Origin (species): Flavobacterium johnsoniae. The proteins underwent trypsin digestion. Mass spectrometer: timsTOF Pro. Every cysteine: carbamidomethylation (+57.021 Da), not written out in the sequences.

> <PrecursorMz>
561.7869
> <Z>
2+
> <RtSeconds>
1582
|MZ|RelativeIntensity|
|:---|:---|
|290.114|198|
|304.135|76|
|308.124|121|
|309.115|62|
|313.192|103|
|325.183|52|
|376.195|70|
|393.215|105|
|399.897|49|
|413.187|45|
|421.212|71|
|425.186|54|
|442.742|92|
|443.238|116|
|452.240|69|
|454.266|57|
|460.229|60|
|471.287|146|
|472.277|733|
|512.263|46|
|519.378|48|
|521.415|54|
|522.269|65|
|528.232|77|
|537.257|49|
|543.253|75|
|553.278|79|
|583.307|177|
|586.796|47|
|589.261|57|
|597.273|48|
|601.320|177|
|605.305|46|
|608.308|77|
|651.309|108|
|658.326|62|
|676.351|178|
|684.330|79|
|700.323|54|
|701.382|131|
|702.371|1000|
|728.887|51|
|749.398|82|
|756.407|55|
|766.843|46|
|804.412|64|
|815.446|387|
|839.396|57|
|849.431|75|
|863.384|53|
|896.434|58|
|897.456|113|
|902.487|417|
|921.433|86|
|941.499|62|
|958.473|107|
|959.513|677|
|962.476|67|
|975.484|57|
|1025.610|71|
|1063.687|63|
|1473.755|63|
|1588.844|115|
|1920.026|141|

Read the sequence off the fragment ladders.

Neutral precursor mass: 1121.559 Da, from m/z 561.7869 at charge 2+.

y-ion series, C-terminus onward, starting at 19.018 (water plus a proton):
y ion 472.277: +453.259 = an open gap
y ion 601.320: +129.043 = E
y ion 702.371: +101.051 = T
y ion 815.446: +113.075 = L/I
y ion 902.487: +87.041 = S
y ion 959.513: +57.026 = G
Whole peptide (MH+) minus the last y ion: 163.05 = Y

We read the b series from the N-terminus, starting from a proton (1.007):
b ion 308.124: +307.117 = possibly C(+57.02) + F
b ion 421.212: +113.088 = L/I
b ion 522.269: +101.057 = T
b ion 651.309: +129.040 = E
b ion 863.384: +212.075 = possibly D + P
How far from the last b ion to MH+ minus water? 241.17 = possibly K + L/I

The steps fix YGSLTE[212.075][241.17], where a mass stands for residues that they leave open. Leu and Ile weigh the same, so both are written L.

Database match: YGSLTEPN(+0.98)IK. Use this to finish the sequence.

The gap of 212.075 is PN(+0.98), calculated 212.080.
The gap of 241.17 is IK, calculated 241.179.
Peptide mass: 1121.560 Da (calculated).

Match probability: 95%
Identified fragments:
y4 472.277
y5 +E 601.320
y6 +T 702.371
y7 +L 815.446
y8 +S 902.487
y9 +G 959.513
b3 +YGS 308.124
b4 +L 421.212
b5 +T 522.269
b6 +E 651.309
b8 +PN(+0.98) 863.384
y4-H2O 454.266
y5-H2O 583.307
y8-H2O^2 442.742
y8-NH3^2 443.238
y9-H2O 941.499
b3-H2O 290.114
b9-H2O 958.473
a4 393.215
precursor-NH3^2 553.278